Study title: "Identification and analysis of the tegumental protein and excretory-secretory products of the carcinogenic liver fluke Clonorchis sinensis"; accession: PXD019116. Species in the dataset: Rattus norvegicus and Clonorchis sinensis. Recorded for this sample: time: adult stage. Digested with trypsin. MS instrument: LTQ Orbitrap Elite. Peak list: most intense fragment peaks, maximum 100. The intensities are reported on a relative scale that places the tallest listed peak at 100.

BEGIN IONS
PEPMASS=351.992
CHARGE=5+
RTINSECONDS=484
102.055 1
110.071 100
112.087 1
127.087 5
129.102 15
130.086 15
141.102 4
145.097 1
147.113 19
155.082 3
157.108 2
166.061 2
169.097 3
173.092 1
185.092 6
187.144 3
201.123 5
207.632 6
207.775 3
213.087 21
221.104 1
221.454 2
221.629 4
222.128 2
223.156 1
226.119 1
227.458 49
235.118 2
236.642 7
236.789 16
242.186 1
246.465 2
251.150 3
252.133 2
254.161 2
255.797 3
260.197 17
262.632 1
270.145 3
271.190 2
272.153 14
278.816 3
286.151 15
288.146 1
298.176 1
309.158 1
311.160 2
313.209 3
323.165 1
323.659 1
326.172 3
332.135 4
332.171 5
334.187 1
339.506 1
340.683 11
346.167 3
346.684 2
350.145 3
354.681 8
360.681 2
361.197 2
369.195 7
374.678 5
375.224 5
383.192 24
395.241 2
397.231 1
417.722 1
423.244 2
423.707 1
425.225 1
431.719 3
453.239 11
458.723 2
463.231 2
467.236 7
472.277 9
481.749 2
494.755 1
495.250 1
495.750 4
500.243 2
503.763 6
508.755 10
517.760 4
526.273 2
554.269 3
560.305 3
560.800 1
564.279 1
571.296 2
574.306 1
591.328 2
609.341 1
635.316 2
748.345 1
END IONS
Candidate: RREEHGPATLHPDIK (secure, 99%)
Modified residues: none
Chemical formula: C75H122N26O23
Calculated monoisotopic mass: 1754.9176 Da
Precursor neutral mass: 1754.924 Da
Peak labels: 102.06 is E immonium | 110.07 is H immonium | 112.09 is R-NH3 immonium | 127.09 is internal GP-CO | 129.10 is y1-H2O | 130.09 is y1-NH3 | 141.10 is internal PA-CO | 145.10 is internal AT-CO | 147.11 is y1 | 155.08 is internal GP | 157.11 is b2++ | 169.10 is internal PA | 173.09 is internal AT | 185.09 is internal PD-CO | 213.09 is internal PD | 221.63 is b3++ | 223.16 is internal LH-CO | 226.12 is internal GPA | 235.12 is internal HP | 236.64 is y4++ | 236.79 is b5+++ | 242.19 is y2-H2O | 251.15 is internal LH | 252.13 is internal PAT-H2O | 255.80 is b6+++ | 260.20 is y2 | 270.15 is internal PAT | 286.15 is b4++ | 288.15 is b7+++ | 313.21 is b2 | 326.17 is internal PDI | 346.17 is b5-NH3++ | 350.15 is internal HPD | 354.68 is b5++ | 374.68 is b6-NH3++ | 375.22 is y3 | 383.19 is b6++ | 425.23 is b3-NH3 | 431.72 is b7++ | 458.72 is b8-NH3++ | 463.23 is internal LHPD | 467.24 is b8++ | 472.28 is y4 | 508.76 is b9-H2O++ | 517.76 is b9++ | 554.27 is b4-NH3 | 571.30 is b4 | 574.31 is b10++ | 591.33 is y5-H2O | 609.34 is y5 | 748.35 is b6-NH3